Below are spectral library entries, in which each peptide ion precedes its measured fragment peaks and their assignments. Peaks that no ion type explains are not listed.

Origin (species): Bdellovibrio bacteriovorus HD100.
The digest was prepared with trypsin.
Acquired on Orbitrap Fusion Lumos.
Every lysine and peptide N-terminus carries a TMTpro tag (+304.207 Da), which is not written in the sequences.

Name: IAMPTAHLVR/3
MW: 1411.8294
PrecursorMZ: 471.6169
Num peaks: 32
110.071 8 imm. H
175.119 12 y1
209.103 3 int. AH
251.150 4 int. HL
262.669 17 y4 2+
274.187 8 y2
298.187 5 y5 2+
305.214 8 cleaved tag
310.150 4 int. TAH
322.187 5 int. AHL
348.708 4 y6 2+
387.270 17 y3
390.302 14 a1
397.236 12 y7 2+
407.202 4 int. PTAH
418.298 53 b1
461.339 3 a2
489.334 100 b2
520.286 4 int. PTAHL
524.329 28 y4
578.340 4 y5-NH3
592.380 7 a3
595.365 32 y5
620.374 47 b3
696.413 39 y6
775.455 9 y7-H2O
776.445 4 y7-NH3
793.466 61 y7
818.478 2 b5
889.512 4 b6
924.507 4 y8
995.543 8 y9
Probability: 0.99